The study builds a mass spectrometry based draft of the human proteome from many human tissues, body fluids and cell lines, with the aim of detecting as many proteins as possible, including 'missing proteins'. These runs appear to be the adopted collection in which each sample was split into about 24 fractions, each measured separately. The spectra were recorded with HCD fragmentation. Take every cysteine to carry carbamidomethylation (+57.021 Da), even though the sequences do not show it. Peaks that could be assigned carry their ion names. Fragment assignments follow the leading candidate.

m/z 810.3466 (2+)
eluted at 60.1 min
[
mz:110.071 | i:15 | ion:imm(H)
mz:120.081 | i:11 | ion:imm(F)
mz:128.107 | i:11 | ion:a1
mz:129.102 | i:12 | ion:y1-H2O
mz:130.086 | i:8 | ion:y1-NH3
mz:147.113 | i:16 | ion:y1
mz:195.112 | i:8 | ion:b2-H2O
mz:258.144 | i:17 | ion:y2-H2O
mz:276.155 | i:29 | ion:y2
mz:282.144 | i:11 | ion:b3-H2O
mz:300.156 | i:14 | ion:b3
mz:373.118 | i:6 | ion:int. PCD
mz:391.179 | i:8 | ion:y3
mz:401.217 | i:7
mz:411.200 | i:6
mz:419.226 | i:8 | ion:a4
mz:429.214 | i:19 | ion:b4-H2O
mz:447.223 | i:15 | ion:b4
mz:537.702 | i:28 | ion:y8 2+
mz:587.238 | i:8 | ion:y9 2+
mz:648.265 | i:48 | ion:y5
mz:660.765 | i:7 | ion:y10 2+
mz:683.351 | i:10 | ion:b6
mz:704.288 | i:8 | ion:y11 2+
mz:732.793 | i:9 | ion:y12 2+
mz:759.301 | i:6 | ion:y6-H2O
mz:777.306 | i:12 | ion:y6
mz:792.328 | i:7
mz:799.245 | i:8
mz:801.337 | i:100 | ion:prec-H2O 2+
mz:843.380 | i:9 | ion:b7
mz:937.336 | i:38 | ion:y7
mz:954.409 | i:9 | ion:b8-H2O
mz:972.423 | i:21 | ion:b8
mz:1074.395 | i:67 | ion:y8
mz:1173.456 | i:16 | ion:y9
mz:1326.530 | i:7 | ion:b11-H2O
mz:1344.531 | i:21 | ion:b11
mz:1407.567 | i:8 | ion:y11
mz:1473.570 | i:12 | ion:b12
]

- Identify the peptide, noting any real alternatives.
  (ac)-LGSFVHCEPCDEK (confidence 99%)